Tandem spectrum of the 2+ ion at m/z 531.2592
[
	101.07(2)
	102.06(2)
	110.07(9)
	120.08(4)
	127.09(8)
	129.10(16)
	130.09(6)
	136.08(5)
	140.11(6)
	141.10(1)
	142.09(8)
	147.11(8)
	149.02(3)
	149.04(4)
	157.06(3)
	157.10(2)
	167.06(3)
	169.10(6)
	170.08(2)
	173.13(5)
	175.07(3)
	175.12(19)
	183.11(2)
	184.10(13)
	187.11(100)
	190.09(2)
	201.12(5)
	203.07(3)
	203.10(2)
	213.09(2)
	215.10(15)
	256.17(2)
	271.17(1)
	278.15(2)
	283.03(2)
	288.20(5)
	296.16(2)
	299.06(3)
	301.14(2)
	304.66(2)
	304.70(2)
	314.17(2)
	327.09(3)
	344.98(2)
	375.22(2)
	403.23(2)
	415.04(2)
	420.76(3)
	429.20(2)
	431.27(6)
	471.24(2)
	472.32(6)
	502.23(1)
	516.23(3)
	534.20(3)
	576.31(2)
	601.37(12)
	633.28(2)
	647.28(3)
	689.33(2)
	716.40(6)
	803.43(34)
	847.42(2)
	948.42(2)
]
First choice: LSK(succ)DDIDR, probability 0.90
Modifications: succinylation on K3 | Chemical formula: C43H72N12O19 | Mass error: +0.2 ppm | Share of listed intensity explained: 9% | Backbone bonds with an ion: 5 of 7 | Neutral mass: 1060.504 Da | Residues whose order the peaks leave open: I6-D7
Interpreted peaks: 175.12 y1 +R, 403.23 y3 +ID, 633.28 y5 +DD, 948.42 y7 +SK(succ), 201.12 b2 +LS, 183.11 b2-H2O, 173.13 a2

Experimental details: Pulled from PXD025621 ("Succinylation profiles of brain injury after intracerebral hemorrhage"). The sample analysed here came from Mus musculus. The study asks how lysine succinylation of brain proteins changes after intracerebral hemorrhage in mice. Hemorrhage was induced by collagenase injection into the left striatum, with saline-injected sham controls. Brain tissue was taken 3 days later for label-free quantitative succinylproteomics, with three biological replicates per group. Experimental condition: strain: C57BL/6; material: brain tissue; treatment: sham (saline injection); time: 3 days after surgery; extract: succinyllysine-enriched peptides. Digestion of the proteins employed trypsin. Mass spectrometer: Q Exactive HF. Fragmentation method: HCD.